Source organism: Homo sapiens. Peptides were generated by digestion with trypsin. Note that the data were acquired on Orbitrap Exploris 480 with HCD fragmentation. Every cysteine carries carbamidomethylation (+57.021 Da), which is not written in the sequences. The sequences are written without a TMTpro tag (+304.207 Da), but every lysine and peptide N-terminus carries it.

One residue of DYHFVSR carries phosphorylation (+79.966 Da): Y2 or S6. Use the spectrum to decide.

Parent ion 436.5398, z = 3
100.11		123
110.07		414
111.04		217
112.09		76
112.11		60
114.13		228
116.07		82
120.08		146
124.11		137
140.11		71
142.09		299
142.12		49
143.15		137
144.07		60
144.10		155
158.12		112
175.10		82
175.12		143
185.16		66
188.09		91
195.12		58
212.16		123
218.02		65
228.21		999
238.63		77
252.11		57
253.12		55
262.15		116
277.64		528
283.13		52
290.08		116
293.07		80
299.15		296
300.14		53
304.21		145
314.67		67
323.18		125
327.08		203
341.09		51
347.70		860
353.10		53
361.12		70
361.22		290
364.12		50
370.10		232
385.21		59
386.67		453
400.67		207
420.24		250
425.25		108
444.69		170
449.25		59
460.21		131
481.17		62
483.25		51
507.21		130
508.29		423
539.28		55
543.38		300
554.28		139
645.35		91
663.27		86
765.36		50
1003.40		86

Y2, not S6, is consistent with y3 at 361.22, b3++ at 400.67 and y4 at 508.29. The site is Y2, that is, DY[Phospho]HFVSR.

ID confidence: almost certain
Peak assignments: 110.07: H immonium; 112.09: R-NH3 immonium; 120.08: F immonium; 175.12: y1; 262.15: y2; 323.18: y5++; 361.22: y3; 400.67: b3++; 420.24: b1; 444.69: y6++; 508.29: y4; 645.35: y5; 663.27: b2